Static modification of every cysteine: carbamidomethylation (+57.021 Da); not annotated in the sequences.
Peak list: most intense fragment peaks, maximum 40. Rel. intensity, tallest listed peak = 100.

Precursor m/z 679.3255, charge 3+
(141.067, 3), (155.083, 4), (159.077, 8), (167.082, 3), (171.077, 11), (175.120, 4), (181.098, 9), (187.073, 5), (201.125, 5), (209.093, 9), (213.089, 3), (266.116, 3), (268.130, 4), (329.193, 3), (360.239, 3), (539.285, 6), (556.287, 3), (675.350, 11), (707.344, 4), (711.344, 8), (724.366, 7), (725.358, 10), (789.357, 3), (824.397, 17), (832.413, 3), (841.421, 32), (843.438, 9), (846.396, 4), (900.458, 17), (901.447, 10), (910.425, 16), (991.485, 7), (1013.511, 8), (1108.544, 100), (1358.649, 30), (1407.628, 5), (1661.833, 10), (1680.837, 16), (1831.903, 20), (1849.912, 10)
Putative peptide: GEP(+15.99)GP(+15.99)VGVQGP(+15.99)P(+15.99)GPAGEEGKR
Certainty: 0.30
Measured neutral mass: 2034.955 Da
Peak annotations: 175.12 y1, 360.24 y3, 675.35 y6, 843.44 y8, 900.46 y9, 1013.51 y10, 1849.91 y19, 187.07 b2, 725.36 b8, 910.43 b10, 1108.54 y11-H2O, 1661.83 y17-H2O, 1831.90 y19-H2O, 707.34 b8-H2O, 159.08 a2, 155.08 internal GP, 171.08 internal P(+15.99)G, 268.13 internal P(+15.99)GP, 539.29 internal P(+15.99)GP(+15.99)VGV

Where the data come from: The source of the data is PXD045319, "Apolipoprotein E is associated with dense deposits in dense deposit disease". The biological material was derived from Homo sapiens. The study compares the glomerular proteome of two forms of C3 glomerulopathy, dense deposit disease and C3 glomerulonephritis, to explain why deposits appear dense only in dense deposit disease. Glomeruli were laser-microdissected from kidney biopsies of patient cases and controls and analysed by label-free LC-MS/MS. Conditions of this sample: material: laser-microdissected glomeruli (FFPE kidney biopsy); clinical group: dense deposit disease. The peptides come from proteins digested with trypsin.